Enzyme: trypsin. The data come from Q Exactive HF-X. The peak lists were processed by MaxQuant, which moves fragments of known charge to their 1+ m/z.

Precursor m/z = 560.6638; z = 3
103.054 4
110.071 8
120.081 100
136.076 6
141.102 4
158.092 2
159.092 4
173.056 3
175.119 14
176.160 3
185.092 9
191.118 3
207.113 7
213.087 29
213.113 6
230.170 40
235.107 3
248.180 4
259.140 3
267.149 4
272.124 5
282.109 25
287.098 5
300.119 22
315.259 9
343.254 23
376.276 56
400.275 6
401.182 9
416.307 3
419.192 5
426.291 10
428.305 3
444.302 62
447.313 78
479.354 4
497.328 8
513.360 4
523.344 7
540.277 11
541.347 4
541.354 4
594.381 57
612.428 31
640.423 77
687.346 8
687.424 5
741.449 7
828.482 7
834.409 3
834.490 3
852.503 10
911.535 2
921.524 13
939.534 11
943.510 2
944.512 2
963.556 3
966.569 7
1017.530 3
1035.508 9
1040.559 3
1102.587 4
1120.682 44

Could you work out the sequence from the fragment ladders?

With m/z 560.6638 and charge 3+, the precursor has a neutral mass of 1678.970 Da.

We read the y series from the C-terminus, starting from water plus a proton (19.018):
y1 376.276: +357.258 = K(+229.16)
y2 447.313: +71.037 = A
y3 594.381: +147.068 = F
y4 741.449: +147.068 = F
y5 828.482: +87.033 = S
y6 943.510: +115.028 = D
y7 1040.559: +97.049 = P
Last y ion to whole peptide (MH+): 639.42 = residues not identified by this step

b ladder, read from the N-terminal end, beginning with a proton (1.007):
b1 343.254: +342.247 = L/I with the terminal +229.16
b2 444.302: +101.048 = T
b3 541.354: +97.052 = P
b4 640.423: +99.069 = V
b6 852.503: +212.080 = a mass that would fit D + P
b7 939.534: +87.031 = S

It matches (tmt)-LTPVPDSFFAK(tmt), which is 1678.970 Da by calculation. The masses do not tell L from I, so that choice is not read from the ladders.

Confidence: 99%
Peaks accounted for: 376.276: y1, 447.313: y2, 594.381: y3, 741.449: y4, 828.482: y5, 943.510: y6, 1040.559: y7, 343.254: b1, 444.302: b2, 541.354: b3, 640.423: b4, 852.503: b6, 939.534: b7, 426.291: b2-18, 523.344: b3-18, 834.490: b6-18, 921.524: b7-18, 315.259: a1, 416.307: a2, 513.360: a3, 612.428: a4, 911.535: a7, 185.092: int PD-28, 207.113: int SF-28, 213.087: int PD, 235.107: int SF, 282.109: int PDS-18, 300.119: int PDS, 120.081: immonium F, 230.170: cleaved tag, 944.512: y6 13C